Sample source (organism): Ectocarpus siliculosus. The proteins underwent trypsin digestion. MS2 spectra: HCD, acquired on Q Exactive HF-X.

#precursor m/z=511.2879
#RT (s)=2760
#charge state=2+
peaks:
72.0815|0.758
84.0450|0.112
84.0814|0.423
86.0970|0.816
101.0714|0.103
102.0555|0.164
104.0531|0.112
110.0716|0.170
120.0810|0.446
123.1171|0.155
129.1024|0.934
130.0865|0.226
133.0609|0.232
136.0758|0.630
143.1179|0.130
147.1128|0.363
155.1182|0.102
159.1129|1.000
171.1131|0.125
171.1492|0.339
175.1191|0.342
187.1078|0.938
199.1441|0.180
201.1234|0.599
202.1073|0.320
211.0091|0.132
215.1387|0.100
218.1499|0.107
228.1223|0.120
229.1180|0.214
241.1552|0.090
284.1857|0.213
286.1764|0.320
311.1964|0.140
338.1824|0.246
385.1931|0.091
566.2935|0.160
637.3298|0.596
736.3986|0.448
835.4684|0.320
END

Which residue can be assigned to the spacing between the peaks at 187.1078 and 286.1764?
The difference is 99.0686, which corresponds to valine (V), residue mass 99.0684.

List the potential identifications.
* SVVVAVEYR | 99%

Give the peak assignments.
mz,ion
175.1191,y(1)
338.1824,y(2)
566.2935,y(4)
637.3298,y(5)
736.3986,y(6)
835.4684,y(7)
187.1078,b(2)
286.1764,b(3)
159.1129,a(2)
143.1179,internal-VA-28
171.1131,internal-VA
171.1492,internal-VV-28
199.1441,internal-VV
201.1234,internal-VE-28
229.1180,internal-VE
72.0815,imm(V)
84.0450,imm(E-18)
102.0555,imm(E)
136.0758,imm(Y)

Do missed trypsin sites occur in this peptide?
The peptide contains none.